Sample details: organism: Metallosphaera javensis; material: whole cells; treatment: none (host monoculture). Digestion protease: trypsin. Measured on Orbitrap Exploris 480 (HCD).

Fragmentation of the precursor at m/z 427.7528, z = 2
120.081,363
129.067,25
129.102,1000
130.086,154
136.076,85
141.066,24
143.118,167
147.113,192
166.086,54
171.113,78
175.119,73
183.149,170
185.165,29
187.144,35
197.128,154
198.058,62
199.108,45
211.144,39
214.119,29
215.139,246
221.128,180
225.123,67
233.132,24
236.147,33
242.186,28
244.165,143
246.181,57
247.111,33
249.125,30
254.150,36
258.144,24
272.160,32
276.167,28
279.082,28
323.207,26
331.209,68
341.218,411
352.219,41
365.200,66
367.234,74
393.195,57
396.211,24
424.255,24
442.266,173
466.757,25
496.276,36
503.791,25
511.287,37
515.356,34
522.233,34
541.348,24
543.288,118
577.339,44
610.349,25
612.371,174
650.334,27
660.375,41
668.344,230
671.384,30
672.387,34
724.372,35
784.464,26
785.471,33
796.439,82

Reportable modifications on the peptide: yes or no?
No, none to report.

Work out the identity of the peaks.
147.113 y1 +K | 244.165 y2 +P | 341.218 y3 +P | 442.266 y4 +T | 612.371 y6 +GI | 129.102 y1-H2O | 130.086 y1-NH3 | 323.207 y3-H2O | 424.255 y4-H2O | 225.123 b2-H2O | 496.276 b5-H2O | 215.139 a2 | 272.160 a3

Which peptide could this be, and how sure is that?
- ELGITPPK (99%)
Likely also present: TFVM(ox)IKPDGVR (3+, m/z 426.90): 175.119 y1 | 249.125 b2 | 331.209 y3 | 543.288 y5 | 671.384 y6 | 784.464 y7